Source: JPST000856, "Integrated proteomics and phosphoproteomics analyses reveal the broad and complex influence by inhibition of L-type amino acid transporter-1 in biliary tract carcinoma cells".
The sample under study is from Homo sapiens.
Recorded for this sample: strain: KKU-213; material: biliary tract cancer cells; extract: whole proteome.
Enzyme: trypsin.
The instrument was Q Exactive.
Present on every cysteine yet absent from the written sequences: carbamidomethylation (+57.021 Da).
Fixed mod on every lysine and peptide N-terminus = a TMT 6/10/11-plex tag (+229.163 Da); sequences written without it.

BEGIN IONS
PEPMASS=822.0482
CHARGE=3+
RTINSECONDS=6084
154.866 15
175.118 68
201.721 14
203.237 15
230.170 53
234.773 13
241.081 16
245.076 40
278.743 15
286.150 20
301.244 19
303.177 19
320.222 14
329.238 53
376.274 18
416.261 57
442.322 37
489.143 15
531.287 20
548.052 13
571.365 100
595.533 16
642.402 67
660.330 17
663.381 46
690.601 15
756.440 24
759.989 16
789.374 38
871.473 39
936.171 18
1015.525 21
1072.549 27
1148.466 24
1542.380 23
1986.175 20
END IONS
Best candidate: VLEANDGSGMLDEDEEDLQR (prob. 0.99)
Molecular formula: C97[13C]4H163N26[15N]O42S
Intensity explained: 73%
Bonds covered: 15 of 19
Protein match: Ataxin-3 (ATXN3, P54252)
Protein's organism: Homo sapiens
Precursor neutral mass: 2463.123 Da
Peak annotations: y1 175.118 | cleaved tag 230.170 | int. DE 245.076 | y2-NH3 286.150 | a1 301.244 | y2 303.177 | b1 329.238 | y3 416.261 | b2 442.322 | int. DEDE 489.143 | y4 531.287 | b3 571.365 | b4 642.402 | y5 660.330 | b5 756.440 | y6 789.374 | b6 871.473 | b8 1015.525 | b9 1072.549 | y9 1148.466